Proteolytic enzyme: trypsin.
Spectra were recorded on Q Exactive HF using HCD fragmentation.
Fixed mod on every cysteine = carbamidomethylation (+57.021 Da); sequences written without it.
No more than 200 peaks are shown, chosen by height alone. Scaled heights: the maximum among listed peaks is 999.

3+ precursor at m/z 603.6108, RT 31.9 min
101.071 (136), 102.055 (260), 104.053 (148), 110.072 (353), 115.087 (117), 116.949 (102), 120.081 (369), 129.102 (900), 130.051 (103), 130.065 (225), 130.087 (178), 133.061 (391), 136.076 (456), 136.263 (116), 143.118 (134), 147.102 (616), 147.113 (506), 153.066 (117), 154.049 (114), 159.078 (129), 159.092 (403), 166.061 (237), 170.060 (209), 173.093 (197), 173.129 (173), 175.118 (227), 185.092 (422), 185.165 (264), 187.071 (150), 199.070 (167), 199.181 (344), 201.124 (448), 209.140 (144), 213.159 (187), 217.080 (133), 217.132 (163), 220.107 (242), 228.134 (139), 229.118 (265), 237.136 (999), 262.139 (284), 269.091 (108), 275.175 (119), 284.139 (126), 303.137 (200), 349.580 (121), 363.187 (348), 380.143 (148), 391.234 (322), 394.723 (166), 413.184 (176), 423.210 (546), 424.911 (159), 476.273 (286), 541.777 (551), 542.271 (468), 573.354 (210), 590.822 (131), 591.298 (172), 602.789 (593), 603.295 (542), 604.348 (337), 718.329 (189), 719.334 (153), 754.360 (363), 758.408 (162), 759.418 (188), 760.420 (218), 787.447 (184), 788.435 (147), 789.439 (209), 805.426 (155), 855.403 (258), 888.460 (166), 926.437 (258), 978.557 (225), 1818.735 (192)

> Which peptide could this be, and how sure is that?
VHWPESM(ox)ATYDITDK (confidence 0.99)

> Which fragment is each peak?
- b2, 237.136
- y1-H2O, 129.102
- b3, 423.210
- y1, 147.113
- imm Y, 136.076
- imm W, 159.092
- y6, 754.360
- imm H, 110.072
- y3, 363.187
- y4, 476.273
- y2, 262.139
- imm E, 102.055
- y8, 926.437
- y7, 855.403
- y3-H2O++, 173.093
- b6-H2O, 718.329
- y1-NH3, 130.087
- int WPE, 413.184
- y5, 591.298
- b6-H2O isotope, 719.334
- imm M, 104.053
- int TYD, 380.143
- a2, 209.140

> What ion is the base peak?
m/z 237.136 corresponds to b2, i.e. the first 2 residues (VH), charge 1+.